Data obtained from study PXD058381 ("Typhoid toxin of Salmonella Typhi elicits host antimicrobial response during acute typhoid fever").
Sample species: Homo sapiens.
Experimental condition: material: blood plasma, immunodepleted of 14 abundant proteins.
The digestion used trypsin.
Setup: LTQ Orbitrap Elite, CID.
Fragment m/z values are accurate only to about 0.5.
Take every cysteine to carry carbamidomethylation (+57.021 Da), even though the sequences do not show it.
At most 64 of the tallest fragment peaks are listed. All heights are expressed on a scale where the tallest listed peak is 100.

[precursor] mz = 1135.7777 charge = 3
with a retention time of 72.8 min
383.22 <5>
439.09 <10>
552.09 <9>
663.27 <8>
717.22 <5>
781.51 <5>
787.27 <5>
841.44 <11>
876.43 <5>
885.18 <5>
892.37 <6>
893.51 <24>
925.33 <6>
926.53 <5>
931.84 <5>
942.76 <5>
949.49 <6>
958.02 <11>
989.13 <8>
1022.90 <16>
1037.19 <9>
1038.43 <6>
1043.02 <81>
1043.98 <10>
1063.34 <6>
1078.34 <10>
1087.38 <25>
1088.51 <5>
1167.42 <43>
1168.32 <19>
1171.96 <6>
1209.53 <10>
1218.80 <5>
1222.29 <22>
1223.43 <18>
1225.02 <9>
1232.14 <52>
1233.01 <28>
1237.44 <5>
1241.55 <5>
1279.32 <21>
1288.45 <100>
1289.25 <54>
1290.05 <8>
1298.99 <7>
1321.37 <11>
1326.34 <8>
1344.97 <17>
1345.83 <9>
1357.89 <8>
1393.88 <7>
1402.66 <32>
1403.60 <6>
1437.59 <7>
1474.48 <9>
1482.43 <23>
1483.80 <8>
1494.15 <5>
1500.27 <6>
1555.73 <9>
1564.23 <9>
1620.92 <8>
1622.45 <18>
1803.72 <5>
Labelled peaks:
| m/z | ion |
|---|---|
| 717.22 | b5 |
| 949.49 | y16-H2O++ |
| 1022.90 | y17++ |
| 1043.02 | y25+++ |
| 1078.34 | y18-H2O++ |
| 1087.38 | y18++ or b26+++ |
| 1167.42 | y19++ |
| 1232.14 | y20++ |
| 1288.45 | y21++ |
| 1344.97 | y22++ |
| 1402.66 | y23++ |
| 1437.59 | b22++ |
| 1482.43 | y24++ |
| 1564.23 | y25++ |
Peptide: YDYCDILECEEECMHCSGEN(deam)YDGKISK
Posterior probability: 35%
Other possibilities: anything else (65%)
Precursor neutral mass: 3404.311 Da